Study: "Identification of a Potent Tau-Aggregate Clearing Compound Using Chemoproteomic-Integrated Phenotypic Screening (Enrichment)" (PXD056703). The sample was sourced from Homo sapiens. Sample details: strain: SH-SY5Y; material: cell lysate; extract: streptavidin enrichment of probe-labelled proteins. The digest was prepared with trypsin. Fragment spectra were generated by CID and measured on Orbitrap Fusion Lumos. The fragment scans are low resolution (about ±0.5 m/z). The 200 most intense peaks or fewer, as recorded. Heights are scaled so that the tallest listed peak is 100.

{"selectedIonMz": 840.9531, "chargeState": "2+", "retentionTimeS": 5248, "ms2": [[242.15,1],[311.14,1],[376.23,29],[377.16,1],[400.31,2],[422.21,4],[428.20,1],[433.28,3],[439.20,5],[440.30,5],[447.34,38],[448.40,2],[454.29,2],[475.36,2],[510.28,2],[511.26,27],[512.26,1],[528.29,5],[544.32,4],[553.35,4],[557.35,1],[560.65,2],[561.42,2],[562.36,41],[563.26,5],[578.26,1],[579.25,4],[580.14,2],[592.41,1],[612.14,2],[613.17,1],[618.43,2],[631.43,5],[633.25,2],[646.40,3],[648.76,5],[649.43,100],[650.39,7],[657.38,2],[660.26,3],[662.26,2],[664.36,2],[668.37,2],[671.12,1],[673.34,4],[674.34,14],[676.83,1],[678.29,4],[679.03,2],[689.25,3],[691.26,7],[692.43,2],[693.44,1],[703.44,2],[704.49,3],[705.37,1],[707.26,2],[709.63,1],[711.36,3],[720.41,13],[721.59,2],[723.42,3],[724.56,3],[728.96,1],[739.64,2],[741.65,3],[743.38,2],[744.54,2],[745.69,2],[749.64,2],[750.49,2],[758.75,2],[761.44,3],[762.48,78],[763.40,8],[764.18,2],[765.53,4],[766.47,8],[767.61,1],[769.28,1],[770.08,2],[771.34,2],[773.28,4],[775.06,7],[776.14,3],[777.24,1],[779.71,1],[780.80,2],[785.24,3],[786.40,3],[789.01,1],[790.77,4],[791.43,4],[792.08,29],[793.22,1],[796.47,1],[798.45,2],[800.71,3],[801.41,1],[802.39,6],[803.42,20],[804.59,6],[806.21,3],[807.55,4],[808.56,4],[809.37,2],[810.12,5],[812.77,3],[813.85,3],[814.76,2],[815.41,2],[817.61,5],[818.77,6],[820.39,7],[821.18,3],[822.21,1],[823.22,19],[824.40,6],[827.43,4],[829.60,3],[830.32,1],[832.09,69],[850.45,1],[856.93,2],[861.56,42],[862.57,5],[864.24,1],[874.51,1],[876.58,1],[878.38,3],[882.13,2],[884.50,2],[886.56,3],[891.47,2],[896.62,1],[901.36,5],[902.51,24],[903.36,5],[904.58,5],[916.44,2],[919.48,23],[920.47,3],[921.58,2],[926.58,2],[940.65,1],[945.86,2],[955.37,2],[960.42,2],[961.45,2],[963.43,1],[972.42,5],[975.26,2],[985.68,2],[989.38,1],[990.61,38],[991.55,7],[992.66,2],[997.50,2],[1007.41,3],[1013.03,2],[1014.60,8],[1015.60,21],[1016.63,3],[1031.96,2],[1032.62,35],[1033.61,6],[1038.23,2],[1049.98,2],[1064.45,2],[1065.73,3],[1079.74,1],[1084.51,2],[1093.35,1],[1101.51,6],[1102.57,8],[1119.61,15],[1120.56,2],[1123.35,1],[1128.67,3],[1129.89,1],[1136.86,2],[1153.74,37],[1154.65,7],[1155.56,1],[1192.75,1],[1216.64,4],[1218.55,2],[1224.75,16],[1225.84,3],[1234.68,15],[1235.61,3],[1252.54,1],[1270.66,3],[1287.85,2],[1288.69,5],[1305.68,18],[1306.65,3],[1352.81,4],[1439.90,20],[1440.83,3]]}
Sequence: QISQAYEVLSDAK[TMT6plex]
Estimated confidence: 0.99
Mods: a TMT 6/10/11-plex tag on K13 | Molecular formula: C71[13C]4H122N17[15N]O25 | Error: -1.0 ppm | Share of listed intensity explained: 69% | Cleavages seen: 11 of 12 | Observed mass: 1679.892 Da | Residues the ladder does not order: Q1-I2
Fragment assignments:
m/z 376.23: y1
m/z 377.16: y1 M+1
m/z 439.20: b4-H2O
m/z 447.34: y2
m/z 448.40: y2 M+1
m/z 511.26: b5-NH3
m/z 512.26: b5-NH3 M+1
m/z 528.29: b5
m/z 544.32: y3-H2O
m/z 562.36: y3
m/z 563.26: y3 M+1
m/z 631.43: y4-H2O
m/z 649.43: y4
m/z 650.39: y4 M+1
m/z 673.34: b6-H2O
m/z 674.34: b6-NH3
m/z 720.41: y11++
m/z 762.48: y5
m/z 763.40: y5 M+1
m/z 802.39: b7-H2O
m/z 803.42: b7-NH3
m/z 804.59: b7-NH3 M+1
m/z 820.39: b7
m/z 832.09: p-H2O++
m/z 861.56: y6
m/z 862.57: y6 M+1
m/z 902.51: b8-NH3
m/z 903.36: b8-NH3 M+1
m/z 919.48: b8
m/z 920.47: b8 M+1
m/z 990.61: y7
m/z 991.55: y7 M+1
m/z 1014.60: b9-H2O
m/z 1015.60: b9-NH3
m/z 1016.63: b9-NH3 M+1
m/z 1032.62: b9
m/z 1033.61: b9 M+1
m/z 1101.51: b10-H2O
m/z 1102.57: b10-NH3
m/z 1119.61: b10
m/z 1120.56: b10 M+1
m/z 1153.74: y8
m/z 1154.65: y8 M+1
m/z 1216.64: b11-H2O
m/z 1224.75: y9
m/z 1225.84: y9 M+1
m/z 1234.68: b11
m/z 1235.61: b11 M+1
m/z 1288.69: b12-NH3
m/z 1305.68: b12
m/z 1306.65: b12 M+1
m/z 1352.81: y10
m/z 1439.90: y11
m/z 1440.83: y11 M+1